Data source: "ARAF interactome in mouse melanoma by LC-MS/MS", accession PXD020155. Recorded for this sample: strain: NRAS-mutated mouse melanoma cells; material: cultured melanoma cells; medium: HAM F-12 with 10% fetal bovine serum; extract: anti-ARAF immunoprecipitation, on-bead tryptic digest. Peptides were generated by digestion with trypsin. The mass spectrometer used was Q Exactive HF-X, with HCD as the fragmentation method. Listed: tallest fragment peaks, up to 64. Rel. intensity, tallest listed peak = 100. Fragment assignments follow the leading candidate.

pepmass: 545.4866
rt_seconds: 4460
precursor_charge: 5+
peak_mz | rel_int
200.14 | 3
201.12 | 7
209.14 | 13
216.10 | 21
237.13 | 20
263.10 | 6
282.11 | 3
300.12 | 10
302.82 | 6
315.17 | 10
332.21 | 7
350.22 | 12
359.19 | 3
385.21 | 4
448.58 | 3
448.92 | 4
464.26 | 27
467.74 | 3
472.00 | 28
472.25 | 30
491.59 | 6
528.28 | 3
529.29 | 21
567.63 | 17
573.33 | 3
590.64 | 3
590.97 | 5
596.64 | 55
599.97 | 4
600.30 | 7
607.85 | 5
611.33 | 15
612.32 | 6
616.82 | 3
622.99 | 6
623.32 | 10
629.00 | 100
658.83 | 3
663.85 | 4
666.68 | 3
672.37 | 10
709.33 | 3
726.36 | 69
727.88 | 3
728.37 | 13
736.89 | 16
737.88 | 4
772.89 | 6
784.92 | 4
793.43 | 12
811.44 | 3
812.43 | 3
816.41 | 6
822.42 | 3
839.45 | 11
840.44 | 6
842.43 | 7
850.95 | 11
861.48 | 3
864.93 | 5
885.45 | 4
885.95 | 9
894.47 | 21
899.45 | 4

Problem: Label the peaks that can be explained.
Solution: 607.85 -> y10 2+, 672.37 -> y11 2+, 448.58 -> y11 3+, 736.89 -> y12 2+, 491.59 -> y12 3+, 793.43 -> y13 2+, 529.29 -> y13 3+, 850.95 -> y14 2+, 567.63 -> y14 3+, 894.47 -> y15 2+, 596.64 -> y15 3+, 629.00 -> y16 3+, 237.13 -> b2, 350.22 -> b3, 464.26 -> b4, 611.33 -> b5, 726.36 -> b6, 839.45 -> b7, 663.85 -> y11-NH3 2+, 727.88 -> y12-H2O 2+, 728.37 -> y12-NH3 2+, 784.92 -> y13-NH3 2+, 842.43 -> y14-NH3 2+, 885.95 -> y15-NH3 2+, 332.21 -> b3-H2O, 709.33 -> b6-NH3, 822.42 -> b7-NH3, 209.14 -> a2, 811.44 -> a7, 263.10 -> int(FD), 282.11 -> int(PSD-H2O), 300.12 -> int(PSD), 448.92 -> y11 3+ M+1

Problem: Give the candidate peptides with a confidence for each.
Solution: HVINFDLPSDIEEYVHRIGRTGR
Assignment confidence: 99%

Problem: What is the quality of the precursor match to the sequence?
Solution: Since the calculated m/z is 545.4861, the error works out to +1.0 ppm.

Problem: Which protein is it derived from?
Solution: Putative ATP-dependent RNA helicase Pl10 (D1Pas1, P16381), residues 511 to 533 (not unique: other genes encoding it, 2).